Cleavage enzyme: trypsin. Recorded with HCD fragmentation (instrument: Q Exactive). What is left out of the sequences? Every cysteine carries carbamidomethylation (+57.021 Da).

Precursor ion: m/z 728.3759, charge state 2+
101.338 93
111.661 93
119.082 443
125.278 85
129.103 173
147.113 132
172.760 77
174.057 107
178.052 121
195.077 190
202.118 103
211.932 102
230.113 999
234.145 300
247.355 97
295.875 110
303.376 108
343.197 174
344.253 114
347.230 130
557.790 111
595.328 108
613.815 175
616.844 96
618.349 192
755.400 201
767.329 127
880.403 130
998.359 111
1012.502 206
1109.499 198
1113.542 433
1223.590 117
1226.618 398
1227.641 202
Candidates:
1) TQLTEQHAAEISK (0.99)
Modified residues: none | Molecular formula: C61H102N18O23 | Error: +0.5 ppm | Bonds covered: 8 of 12 | Residues whose order the peaks leave open: T1-Q2, E5-Q6, A8-E10
Assignments: b2 (230.113), y10 (1113.542), y11 (1226.618), y2 (234.145), y9 (1012.502), y7 (755.400), y6 (618.349), y11++ (613.815), b3 (343.197), y1-H2O (129.103), y1 (147.113), y3 (347.230), a2 (202.118)